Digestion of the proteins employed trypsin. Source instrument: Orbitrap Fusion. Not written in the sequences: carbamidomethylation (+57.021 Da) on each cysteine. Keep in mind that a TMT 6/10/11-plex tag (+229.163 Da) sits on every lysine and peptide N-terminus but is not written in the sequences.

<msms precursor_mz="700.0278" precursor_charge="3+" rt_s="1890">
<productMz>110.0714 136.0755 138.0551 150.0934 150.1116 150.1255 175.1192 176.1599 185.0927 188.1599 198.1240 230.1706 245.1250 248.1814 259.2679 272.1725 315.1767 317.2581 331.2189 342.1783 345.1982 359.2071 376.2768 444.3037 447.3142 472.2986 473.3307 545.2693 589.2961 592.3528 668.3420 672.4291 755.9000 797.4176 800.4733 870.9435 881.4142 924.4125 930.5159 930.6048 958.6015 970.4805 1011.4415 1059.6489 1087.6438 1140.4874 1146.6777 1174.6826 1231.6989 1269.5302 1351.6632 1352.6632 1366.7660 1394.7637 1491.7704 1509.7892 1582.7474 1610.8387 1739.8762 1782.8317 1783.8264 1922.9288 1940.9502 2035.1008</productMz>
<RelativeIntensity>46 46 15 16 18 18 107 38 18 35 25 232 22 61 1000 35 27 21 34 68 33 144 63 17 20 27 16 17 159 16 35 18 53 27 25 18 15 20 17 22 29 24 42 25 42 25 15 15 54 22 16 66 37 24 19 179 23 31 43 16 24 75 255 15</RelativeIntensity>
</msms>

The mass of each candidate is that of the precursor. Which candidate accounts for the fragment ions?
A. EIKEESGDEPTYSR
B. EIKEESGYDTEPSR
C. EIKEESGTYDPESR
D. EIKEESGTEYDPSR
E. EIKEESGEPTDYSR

B fits best. Count of matched b and y ions: 12 for A, 15 for B, 13 for C, 12 for D and 12 for E.

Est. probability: 0.99
Assigned peaks: 136.0755 imm(Y), 175.1192 y1, 230.1706 whole tag, 245.1250 y2-17, 331.2189 a1, 342.1783 y3-17, 444.3037 a2, 472.2986 b2, 589.2961 y5, 924.4125 y8, 930.6048 a4, 958.6015 b4, 1011.4415 y9, 1059.6489 a5, 1087.6438 b5, 1140.4874 y10, 1146.6777 a6, 1174.6826 b6, 1231.6989 b7, 1269.5302 y11, 1366.7660 a8, 1394.7637 b8, 1491.7704 b9-18, 1509.7892 b9, 1610.8387 b10, 1739.8762 b11